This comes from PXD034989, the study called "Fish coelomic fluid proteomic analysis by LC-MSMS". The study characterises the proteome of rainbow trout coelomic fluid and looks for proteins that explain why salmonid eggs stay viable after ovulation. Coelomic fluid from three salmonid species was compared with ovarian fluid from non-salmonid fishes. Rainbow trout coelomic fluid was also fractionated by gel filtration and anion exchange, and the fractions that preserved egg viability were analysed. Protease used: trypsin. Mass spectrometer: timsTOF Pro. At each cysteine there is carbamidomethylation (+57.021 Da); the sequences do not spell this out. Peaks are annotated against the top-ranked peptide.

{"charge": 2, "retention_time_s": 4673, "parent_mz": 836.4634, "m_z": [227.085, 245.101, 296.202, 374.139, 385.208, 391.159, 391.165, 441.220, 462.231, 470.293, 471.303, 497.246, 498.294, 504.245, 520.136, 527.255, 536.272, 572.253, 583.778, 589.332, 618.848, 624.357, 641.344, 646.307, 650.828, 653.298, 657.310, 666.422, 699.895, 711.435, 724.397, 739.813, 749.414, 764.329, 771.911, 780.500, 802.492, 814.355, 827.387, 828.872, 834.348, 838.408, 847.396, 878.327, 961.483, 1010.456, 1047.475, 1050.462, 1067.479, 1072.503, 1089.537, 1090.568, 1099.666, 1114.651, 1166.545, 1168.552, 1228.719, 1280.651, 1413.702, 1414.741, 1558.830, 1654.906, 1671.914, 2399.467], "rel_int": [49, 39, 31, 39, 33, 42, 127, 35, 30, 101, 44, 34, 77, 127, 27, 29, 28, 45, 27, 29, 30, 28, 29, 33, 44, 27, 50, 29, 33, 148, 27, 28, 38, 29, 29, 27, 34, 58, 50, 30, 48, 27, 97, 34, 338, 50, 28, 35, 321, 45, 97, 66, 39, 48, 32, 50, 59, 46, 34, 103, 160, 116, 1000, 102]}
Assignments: [(749.414, "y(6)"), (961.483, "y(8) +PD"), (1089.537, "y(9) +Q"), (1558.830, "y(13)"), (470.293, "b(4)"), (711.435, "b(6) +IQ"), (641.344, "b(11)++"), (847.396, "y(7)-NH3"), (1072.503, "y(9)-NH3"), (536.272, "y(9)-H2O++"), (650.828, "y(11)-NH3++"), (1413.702, "y(12)-NH3"), (1671.914, "p")]
Interpretation: IKLDIQPDMNLLMK (high, 90%)
Mods: none
Calculated mass: 1670.9099 Da
Backbone bonds with an ion: 6 of 13
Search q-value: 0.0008
Observed mass: 1670.912 Da
Residues the ladder does not order: K2-D4, P7-D8, M9-L11, L12-K14